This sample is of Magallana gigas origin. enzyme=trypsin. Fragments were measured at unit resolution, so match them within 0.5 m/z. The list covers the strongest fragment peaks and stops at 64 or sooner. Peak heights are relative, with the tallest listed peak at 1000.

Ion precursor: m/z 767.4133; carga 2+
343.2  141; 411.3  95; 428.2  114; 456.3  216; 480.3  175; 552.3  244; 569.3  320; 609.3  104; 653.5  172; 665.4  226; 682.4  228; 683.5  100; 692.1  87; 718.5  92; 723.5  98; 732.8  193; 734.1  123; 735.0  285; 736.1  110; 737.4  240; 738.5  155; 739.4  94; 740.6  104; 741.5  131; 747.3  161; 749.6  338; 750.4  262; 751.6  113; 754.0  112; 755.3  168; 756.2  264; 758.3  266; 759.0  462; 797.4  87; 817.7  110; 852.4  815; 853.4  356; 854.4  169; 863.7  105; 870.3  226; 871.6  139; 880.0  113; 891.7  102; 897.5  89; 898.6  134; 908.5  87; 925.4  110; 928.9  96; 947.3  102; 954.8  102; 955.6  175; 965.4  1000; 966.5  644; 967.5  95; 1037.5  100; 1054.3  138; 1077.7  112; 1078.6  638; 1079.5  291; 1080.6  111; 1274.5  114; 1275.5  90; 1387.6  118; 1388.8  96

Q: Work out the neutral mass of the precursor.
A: 1532.812 Da, obtained as 2 × (m/z − 1.00728).

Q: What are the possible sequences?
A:
1. LDNLLLDQEGYLK: almost certain

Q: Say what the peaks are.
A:
mz,ion
343.2,b3
428.2,a4
456.3,b4
480.3,y4
552.3,b5-NH3
569.3,b5
609.3,y5
653.5,y11++
665.4,b6-NH3
682.4,b6
683.5,b6 isotope
737.4,y6
758.3,prec-H2O++
797.4,b7
852.4,y7
853.4,y7 isotope
897.5,a8
908.5,b8-NH3
925.4,b8
965.4,y8
966.5,y8 isotope
1037.5,b9-NH3
1078.6,y9
1079.5,y9 isotope
1274.5,b11
1275.5,b11 isotope
1387.6,b12
1388.8,b12 isotope

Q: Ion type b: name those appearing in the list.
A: b3, b4, b5, b6, b7, b8, b11 and b12.

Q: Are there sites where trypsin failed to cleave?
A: None.

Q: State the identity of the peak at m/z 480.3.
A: That peak, m/z 480.3, is y4: the last 4 residues (GYLK), charge 1+.